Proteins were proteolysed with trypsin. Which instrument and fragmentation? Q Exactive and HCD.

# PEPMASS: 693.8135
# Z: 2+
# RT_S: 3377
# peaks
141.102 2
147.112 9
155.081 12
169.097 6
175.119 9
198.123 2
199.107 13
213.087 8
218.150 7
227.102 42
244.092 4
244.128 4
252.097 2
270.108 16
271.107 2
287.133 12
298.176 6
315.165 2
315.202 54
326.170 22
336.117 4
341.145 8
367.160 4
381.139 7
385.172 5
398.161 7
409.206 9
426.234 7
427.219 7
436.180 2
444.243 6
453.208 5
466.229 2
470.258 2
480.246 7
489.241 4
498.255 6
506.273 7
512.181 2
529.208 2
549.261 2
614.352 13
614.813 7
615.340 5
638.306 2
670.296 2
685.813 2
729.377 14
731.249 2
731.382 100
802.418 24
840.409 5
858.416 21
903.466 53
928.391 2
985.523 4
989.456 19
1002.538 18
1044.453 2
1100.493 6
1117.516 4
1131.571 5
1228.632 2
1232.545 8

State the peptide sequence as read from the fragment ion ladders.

Precursor at m/z 693.8135 and 2+, hence neutral mass 1385.612 Da.

y series, reading in from the C-terminus, initial value water plus a proton (19.018):
y1 147.112: +128.094 = K
y2 218.150: +71.038 = A
y3 315.202: +97.052 = P
y4 444.243: +129.041 = E
y6 614.352: +170.109 = a gap consistent with A + V, or G + L/I
y7 729.377: +115.025 = D
y8 858.416: +129.039 = E
y9 989.456: +131.040 = M
y10 1117.516: +128.060 = Q
y11 1232.545: +115.029 = D
Gap from the last y ion to MH+: 154.07 = a gap consistent with G + P

We read the b series from the N-terminus, starting from a proton (1.007):
b2 155.081: +154.074 = a gap consistent with G + P
b3 270.108: +115.027 = D
b5 529.208: +259.100 = a gap consistent with C + R, or M + Q

From these steps alone: [154.074 Da]DQMED[170.109 Da]EPAK.

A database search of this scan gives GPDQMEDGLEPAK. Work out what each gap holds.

154.074 Da is GP, whose residues add up to 154.074.
170.109 Da is GL, whose residues add up to 170.106.
Whole peptide: calculated 1385.613 Da, measured 1385.612.

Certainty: 99%
Matched peaks: 147.11: y1 +K, 218.15: y2 +A, 315.20: y3 +P, 444.24: y4 +E, 614.35: y6 +GL, 729.38: y7 +D, 858.42: y8 +E, 989.46: y9 +M, 1117.52: y10 +Q, 1232.55: y11 +D, 155.08: b2 +GP, 270.11: b3 +D, 529.21: b5 +QM, 298.18: y3-NH3, 426.23: y4-H2O, 427.22: y4-NH3, 840.41: y8-H2O, 1100.49: y10-NH3, 252.10: b3-H2O, 381.14: b4-NH3, 512.18: b5-NH3, 341.15: PDQ internal